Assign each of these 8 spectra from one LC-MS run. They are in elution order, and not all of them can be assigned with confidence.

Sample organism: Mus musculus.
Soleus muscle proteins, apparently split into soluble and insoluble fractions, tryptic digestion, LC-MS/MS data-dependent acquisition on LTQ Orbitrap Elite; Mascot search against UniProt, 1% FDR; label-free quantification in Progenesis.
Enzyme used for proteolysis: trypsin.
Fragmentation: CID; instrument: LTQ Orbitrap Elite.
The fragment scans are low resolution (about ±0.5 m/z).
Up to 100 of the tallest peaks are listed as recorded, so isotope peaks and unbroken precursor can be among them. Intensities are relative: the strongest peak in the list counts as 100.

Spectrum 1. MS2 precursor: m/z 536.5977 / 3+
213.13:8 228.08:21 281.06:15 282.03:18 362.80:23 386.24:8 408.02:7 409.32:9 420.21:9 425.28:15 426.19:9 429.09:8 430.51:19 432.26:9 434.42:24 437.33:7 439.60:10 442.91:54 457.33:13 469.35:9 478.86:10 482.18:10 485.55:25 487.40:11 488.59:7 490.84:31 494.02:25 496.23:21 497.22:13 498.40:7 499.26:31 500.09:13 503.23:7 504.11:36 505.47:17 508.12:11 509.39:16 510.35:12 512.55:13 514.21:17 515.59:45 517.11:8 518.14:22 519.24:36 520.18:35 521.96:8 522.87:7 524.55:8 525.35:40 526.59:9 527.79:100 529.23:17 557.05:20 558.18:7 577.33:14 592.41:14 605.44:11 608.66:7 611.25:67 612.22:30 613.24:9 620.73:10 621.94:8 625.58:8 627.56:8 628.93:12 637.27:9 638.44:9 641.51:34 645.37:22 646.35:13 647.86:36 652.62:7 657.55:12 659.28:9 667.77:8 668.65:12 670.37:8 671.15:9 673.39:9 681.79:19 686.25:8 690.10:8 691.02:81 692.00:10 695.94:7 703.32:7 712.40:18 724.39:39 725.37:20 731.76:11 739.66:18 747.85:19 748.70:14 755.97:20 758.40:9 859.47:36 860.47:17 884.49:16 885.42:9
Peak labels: 425.28 is y3 | 213.13 is y3++ | 496.23 is y4 | 611.25 is y5 | 724.39 is y6 | 362.80 is y6++ | 577.33 is y9++ | 641.51 is y10++ | 691.02 is y11++ | 747.85 is y12++ | 884.49 is b7 | 442.91 is b7++ | 557.05 is b9++ | 592.41 is b10++ | 437.33 is b4-H2O | 499.26 is b8++ or y12+++ | 612.22 is y5 iso1 | 725.37 is y6 iso1 | 885.42 is b7 iso1
Best hit: LNVKNEE(+57.02)LDAMM(+15.99)K [30%]; LNVKNEE(+57.02)LDAM(+15.99)MK [15%]; LNVK(+57.02)NEELDAM(+15.99)MK [15%]; LNVKNE(+57.02)ELDAM(+15.99)MK [10%]
These differ only in where the modification sits.
Observed mass: 1606.771 Da

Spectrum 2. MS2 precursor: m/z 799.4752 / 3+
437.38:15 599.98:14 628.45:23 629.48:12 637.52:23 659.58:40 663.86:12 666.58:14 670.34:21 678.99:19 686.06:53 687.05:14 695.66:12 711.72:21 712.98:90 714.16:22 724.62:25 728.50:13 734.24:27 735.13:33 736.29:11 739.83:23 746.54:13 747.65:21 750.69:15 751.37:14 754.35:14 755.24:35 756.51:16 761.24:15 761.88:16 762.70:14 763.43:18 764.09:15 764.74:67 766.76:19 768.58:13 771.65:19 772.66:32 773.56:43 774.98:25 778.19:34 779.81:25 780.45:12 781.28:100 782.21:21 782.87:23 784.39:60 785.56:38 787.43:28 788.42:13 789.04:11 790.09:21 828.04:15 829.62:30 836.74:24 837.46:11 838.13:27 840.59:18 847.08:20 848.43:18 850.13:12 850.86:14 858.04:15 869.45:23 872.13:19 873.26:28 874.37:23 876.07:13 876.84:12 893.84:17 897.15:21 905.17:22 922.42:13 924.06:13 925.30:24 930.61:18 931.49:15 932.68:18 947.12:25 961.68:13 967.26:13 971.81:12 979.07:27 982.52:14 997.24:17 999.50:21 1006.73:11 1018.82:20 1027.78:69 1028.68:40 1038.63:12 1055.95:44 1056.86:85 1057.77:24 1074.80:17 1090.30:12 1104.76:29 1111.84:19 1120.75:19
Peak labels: no ion series assigned
Best hit: no confident match
Observed mass: 2395.404 Da

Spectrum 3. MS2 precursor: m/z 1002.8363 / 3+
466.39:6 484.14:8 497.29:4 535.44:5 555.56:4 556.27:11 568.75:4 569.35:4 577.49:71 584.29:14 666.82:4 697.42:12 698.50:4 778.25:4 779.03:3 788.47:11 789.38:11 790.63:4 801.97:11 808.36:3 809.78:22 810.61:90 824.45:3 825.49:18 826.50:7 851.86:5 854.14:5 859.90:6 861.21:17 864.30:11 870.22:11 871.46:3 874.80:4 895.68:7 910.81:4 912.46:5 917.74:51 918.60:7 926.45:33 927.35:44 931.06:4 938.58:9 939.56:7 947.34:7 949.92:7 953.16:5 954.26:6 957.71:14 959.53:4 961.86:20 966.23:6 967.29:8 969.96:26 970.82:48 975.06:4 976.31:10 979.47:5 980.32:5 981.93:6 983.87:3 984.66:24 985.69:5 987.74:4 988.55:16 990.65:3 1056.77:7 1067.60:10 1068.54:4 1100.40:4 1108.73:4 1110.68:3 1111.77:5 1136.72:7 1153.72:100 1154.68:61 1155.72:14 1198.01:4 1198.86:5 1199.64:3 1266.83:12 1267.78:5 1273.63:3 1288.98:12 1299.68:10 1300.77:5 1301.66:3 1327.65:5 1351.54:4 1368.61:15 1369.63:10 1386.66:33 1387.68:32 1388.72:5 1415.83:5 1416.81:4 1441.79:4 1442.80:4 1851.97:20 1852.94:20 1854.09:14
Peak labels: 584.29 is y4 | 697.42 is y5 | 825.49 is y7 | 1153.72 is y10 | 577.49 is y10++ | 1266.83 is y11 | 790.63 is y14++ | 1067.60 is y18++ | 556.27 is b6 | 926.45 is b17++ | 990.65 is b18++ | 698.50 is y5 iso1 | 826.50 is y7 iso1 | 1154.68 is y10 iso1 | 1267.78 is y11 iso1
Best hit: SRAALGQVSLFMYAQNLEAQAGLDYMR at M+3 [80%]
Observed mass: 3005.487 Da (M+3 peak)

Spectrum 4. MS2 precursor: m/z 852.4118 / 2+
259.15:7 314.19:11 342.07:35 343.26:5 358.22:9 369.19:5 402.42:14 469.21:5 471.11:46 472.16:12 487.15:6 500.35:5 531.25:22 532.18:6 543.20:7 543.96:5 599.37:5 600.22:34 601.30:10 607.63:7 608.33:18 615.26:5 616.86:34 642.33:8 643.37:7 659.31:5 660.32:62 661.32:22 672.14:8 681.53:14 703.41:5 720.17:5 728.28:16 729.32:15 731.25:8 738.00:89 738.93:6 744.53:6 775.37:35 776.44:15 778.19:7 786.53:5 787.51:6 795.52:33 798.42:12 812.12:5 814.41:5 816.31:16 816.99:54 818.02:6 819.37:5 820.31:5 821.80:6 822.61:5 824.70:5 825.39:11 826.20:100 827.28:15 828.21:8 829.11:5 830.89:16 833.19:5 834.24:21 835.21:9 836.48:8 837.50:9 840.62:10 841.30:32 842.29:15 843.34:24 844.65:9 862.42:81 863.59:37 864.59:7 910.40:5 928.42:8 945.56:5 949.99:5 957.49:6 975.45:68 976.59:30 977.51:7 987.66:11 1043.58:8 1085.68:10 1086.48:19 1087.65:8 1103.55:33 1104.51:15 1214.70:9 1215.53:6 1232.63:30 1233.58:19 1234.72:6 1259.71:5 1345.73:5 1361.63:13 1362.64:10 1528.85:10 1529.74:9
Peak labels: 402.42 is y3 | 531.25 is y4 | 660.32 is y5 | 775.37 is y6 | 862.42 is y7 | 975.45 is y8 | 1103.55 is y9 | 1232.63 is y10 | 616.86 is y10++ | 1361.63 is y11 | 681.53 is y11++ | 738.00 is y12++ | 795.52 is y13++ | 472.16 is b4 | 729.32 is b6 | 642.33 is y5-H2O | 957.49 is y8-H2O | 1086.48 is y9-NH3 | 825.39 is b7-NH3 | 814.41 is a7 | 843.34 is parent-H2O++ | 532.18 is y4 iso1 | 661.32 is y5 iso1 | 776.44 is y6 iso1 | 863.59 is y7 iso1 | 976.59 is y8 iso1 | 1087.65 is y9-NH3 iso1 | 1104.51 is y9 iso1 | 1233.58 is y10 iso1 | 1362.64 is y11 iso1
Best hit: (+43.01)-ADLEEQLSDEEKVR [80%]
Observed mass: 1702.809 Da

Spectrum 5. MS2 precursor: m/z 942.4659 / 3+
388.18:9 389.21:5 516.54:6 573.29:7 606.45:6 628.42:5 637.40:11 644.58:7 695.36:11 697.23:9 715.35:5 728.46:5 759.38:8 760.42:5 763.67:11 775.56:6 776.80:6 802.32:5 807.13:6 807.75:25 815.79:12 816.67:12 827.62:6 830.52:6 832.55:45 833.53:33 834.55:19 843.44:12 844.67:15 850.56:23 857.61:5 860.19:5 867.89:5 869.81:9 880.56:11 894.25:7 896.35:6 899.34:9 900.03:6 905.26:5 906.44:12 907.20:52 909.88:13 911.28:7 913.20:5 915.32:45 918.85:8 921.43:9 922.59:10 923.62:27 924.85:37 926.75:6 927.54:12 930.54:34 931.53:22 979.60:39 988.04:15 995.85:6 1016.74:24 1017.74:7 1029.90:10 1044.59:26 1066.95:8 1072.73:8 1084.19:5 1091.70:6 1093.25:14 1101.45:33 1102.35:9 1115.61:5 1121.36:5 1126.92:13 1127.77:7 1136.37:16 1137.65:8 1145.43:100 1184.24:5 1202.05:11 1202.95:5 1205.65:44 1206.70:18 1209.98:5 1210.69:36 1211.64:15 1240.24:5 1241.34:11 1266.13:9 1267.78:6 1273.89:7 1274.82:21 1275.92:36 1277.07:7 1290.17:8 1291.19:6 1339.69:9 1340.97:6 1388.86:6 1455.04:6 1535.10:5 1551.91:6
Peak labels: 516.54 is y4 | 644.58 is y5 | 775.56 is y6 | 832.55 is y7 | 1016.74 is y9 | 1273.89 is y11 | 637.40 is y11++ | 1388.86 is y12 | 759.38 is y13++ | 815.79 is y14++ | 923.62 is y16++ | 988.04 is y17++ | 1044.59 is y18++ | 1101.45 is y19++ | 1145.43 is y20++ | 1210.69 is y21++ | 850.56 is y22+++ | 1091.70 is b19++ | 927.54 is y8-H2O | 1266.13 is y22-H2O++ | 388.18 is b3-H2O or y6++ | 807.75 is y21+++ or y14-NH3++ | 1017.74 is y9 iso1
Best hit: EFEMSNLQ(+0.98)SKIEDEQALGMQLQKK [70%]; EFEMSNLQSKIEDEQ(+0.98)ALGMQLQKK [15%]
These differ only in where the modification sits.
Observed mass: 2824.376 Da

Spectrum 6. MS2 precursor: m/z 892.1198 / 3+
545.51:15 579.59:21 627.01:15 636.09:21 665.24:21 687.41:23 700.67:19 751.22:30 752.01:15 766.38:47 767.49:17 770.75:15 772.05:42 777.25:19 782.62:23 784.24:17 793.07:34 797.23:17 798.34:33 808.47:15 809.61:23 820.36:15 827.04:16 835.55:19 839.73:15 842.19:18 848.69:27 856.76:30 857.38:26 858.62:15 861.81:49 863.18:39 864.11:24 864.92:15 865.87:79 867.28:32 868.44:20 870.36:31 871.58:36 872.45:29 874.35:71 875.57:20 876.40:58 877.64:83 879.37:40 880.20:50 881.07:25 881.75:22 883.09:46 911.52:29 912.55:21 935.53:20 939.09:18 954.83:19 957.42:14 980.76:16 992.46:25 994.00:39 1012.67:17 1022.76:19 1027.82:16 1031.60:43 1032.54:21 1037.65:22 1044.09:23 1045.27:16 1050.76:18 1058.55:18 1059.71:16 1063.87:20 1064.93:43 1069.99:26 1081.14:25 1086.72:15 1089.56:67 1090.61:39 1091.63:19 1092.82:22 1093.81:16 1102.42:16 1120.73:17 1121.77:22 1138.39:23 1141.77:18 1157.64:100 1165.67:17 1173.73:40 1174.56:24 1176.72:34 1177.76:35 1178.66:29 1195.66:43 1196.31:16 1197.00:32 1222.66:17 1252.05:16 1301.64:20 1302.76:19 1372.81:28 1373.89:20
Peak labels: 766.38 is y5 | 880.20 is y6 | 871.58 is y13++ | 992.46 is y15++ | 1138.39 is y17++ | 881.07 is y6 iso1
Best hit: LREYQLEGMNWLLFNWYNRK at M+1 [60%]
Observed mass: 2673.338 Da (M+1 peak)

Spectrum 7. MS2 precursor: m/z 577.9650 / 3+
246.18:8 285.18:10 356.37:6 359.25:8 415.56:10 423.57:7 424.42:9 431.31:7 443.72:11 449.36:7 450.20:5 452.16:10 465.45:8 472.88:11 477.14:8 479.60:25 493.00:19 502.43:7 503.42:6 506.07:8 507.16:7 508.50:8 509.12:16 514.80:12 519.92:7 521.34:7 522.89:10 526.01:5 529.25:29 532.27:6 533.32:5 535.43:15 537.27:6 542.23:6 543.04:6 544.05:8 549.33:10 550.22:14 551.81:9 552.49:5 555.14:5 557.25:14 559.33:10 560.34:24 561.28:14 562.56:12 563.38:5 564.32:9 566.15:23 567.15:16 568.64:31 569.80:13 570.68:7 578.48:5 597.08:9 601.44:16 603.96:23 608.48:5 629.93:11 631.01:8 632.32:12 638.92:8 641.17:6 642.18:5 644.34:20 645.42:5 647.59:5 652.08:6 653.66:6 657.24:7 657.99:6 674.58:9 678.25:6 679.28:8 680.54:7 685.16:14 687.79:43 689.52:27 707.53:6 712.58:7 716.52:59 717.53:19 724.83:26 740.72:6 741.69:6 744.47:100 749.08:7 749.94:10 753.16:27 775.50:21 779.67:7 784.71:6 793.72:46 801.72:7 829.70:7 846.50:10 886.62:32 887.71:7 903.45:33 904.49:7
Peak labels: no ion series assigned
Best hit: unassigned
Observed mass: 1730.873 Da

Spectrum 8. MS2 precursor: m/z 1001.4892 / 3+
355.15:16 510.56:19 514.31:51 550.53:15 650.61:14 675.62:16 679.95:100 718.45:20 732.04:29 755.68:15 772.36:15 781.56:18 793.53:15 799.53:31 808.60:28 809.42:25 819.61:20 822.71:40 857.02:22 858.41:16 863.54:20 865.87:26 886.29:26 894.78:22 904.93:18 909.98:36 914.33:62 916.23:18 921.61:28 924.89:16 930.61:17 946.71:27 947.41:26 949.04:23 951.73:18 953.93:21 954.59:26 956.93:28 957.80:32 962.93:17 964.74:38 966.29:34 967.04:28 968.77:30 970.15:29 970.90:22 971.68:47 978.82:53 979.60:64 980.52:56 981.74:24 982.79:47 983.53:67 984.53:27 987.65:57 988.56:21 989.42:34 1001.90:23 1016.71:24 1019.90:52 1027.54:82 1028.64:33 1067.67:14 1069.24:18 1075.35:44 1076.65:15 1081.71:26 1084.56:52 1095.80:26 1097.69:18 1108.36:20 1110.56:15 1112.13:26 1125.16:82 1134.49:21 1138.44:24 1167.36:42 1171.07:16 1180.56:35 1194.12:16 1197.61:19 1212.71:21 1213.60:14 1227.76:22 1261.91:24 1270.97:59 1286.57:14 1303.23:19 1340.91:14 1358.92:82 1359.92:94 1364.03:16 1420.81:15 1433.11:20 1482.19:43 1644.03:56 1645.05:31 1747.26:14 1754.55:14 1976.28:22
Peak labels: no ion series assigned
Best hit: unassigned
Observed mass: 3001.446 Da